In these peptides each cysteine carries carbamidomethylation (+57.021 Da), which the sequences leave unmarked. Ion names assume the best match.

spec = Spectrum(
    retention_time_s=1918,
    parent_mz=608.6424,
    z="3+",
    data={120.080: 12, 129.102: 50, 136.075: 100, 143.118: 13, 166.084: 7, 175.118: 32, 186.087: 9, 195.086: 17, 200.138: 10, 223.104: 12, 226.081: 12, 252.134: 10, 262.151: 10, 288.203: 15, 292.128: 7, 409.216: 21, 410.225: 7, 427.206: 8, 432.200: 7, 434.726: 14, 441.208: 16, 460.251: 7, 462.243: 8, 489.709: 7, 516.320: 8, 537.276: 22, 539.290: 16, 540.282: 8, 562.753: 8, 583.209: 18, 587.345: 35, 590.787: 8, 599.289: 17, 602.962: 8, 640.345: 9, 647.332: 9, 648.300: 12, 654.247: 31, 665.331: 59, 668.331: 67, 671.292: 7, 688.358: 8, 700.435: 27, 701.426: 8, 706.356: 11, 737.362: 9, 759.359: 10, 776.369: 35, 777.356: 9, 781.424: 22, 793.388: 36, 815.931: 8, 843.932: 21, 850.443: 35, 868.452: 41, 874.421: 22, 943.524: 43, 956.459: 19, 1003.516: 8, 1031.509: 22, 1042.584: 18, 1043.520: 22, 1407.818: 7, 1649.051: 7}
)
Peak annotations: imm. Y 136.075, b6 668.331, y5 665.331, b8 868.452, y6 793.388, y6-NH3 776.369, b8-H2O 850.443, y1 175.118, b9 1031.509, y4 537.276, b7 781.424, y3 409.216, y7 956.459, b5 539.290, b8++ 434.726, a2 143.118, y5-NH3 648.300, imm. F 120.080, y2 262.151, y5-H2O 647.332, a9 1003.516, prec-NH3+++ 602.962, YQ internal 292.128
Match: GIRPDEISYQQQFSR (confidence 90%)
PTMs: none
Formula: C79H122N24O26
Mass error: +5.0 ppm
Bond coverage: 10 of 14
Protein match: Exocyst complex component 1 (sec-3, Q20678)
Taxon: Caenorhabditis elegans

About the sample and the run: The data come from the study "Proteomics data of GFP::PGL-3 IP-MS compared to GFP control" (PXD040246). Sample from Caenorhabditis elegans. Conditions of this sample: material: embryos; treatment: heat stress (26 °C); extract: GFP-Trap immunoprecipitation. The protein sample was treated with trypsin for digestion. Instrument and fragmentation method: Orbitrap Exploris 480, HCD.